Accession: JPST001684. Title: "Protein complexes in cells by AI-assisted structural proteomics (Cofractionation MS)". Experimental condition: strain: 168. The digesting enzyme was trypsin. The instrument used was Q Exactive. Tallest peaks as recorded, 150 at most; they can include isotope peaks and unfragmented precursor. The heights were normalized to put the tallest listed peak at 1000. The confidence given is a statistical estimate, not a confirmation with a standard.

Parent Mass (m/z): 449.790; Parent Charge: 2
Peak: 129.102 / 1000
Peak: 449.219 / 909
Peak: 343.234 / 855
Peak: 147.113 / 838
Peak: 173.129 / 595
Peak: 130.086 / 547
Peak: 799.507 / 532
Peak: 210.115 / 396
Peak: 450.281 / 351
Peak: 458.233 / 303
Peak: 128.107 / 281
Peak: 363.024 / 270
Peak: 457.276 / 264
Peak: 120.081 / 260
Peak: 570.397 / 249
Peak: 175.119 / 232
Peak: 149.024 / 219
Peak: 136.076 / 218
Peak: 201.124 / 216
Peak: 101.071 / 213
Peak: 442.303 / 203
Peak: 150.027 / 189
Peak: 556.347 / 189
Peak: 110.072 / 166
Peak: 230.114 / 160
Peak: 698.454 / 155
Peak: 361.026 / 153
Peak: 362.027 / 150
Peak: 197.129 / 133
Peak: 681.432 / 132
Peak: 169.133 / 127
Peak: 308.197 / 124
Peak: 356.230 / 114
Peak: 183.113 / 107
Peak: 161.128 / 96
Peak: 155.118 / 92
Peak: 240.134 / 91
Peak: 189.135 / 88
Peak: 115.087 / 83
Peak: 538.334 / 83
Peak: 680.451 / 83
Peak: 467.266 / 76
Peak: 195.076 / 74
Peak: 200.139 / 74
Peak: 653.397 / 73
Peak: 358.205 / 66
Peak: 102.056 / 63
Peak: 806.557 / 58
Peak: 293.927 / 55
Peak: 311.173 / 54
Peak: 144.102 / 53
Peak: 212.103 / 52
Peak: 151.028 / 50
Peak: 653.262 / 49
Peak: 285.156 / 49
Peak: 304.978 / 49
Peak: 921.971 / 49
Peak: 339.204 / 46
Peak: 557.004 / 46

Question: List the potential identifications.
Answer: VTQKVPVK
How sure: 99%
Alternatives: nothing close

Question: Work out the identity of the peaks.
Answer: y1 (147.113); y3 (343.234); y4 (442.303); y5 (570.397); y6 (698.454); y7 (799.507); b2 (201.124); b4 (457.276); b5 (556.347); b6 (653.397); y1-H2O (129.102); y1-NH3 (130.086); y6-NH3 (681.432); b2-H2O (183.113); b3-H2O (311.173); b5-H2O (538.334); a2 (173.129); internal VP-CO (169.133); internal VP (197.129); internal TQ-H2O (212.103); internal TQ (230.114); internal QKV (356.230); immonium Q (101.071)

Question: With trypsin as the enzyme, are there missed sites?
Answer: Cleavage did not occur after K4; the total is 1.